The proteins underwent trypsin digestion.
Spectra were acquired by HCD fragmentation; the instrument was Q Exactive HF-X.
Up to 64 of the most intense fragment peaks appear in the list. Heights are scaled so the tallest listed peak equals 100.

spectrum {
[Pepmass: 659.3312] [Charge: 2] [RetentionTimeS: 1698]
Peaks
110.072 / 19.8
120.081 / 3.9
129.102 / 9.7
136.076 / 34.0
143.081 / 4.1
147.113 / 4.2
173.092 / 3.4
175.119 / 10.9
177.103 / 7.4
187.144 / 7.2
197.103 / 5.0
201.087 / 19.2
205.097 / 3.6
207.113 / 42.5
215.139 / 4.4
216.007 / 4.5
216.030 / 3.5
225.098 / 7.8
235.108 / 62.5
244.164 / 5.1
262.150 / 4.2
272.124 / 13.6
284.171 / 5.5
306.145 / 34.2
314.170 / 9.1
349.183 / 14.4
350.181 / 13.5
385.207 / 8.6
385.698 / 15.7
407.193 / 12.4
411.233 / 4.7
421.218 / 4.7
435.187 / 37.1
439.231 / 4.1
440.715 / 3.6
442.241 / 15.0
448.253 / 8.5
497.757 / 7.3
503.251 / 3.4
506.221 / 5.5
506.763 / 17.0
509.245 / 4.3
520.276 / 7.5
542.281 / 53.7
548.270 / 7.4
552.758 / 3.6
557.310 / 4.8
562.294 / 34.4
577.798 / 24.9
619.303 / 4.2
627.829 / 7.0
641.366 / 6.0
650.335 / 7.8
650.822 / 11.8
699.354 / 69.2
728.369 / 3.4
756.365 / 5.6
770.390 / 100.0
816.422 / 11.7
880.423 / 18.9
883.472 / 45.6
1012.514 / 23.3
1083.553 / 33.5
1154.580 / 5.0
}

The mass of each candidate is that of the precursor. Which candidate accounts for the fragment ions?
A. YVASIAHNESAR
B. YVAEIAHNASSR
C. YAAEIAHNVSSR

Answer: C, YAAEIAHNVSSR.

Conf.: secure
Marked peaks:
- y7, 770.390
- y6, 699.354
- b2, 235.108
- y10^2, 542.281
- y8, 883.472
- a2, 207.113
- b4, 435.187
- y5, 562.294
- b3, 306.145
- imm Y, 136.076
- y10, 1083.553
- y11^2, 577.798
- y9, 1012.514
- imm H, 110.072
- int AE, 201.087
- y9^2, 506.763
- y7^2, 385.698
- y8^2, 442.241
- y3, 349.183
- int AAE, 272.124
- y6^2, 350.181
- a4, 407.193
- parent-NH3^2, 650.822
- y1, 175.119
- int AEI, 314.170
- int AAEI, 385.207
- y4, 448.253
- a5, 520.276
- b5, 548.270
- y9-H2O^2, 497.757
- b7, 756.365
- y11, 1154.580
- y2, 262.150
- b6, 619.303
- int AA, 143.081
- int AE-CO, 173.092
- a7, 728.369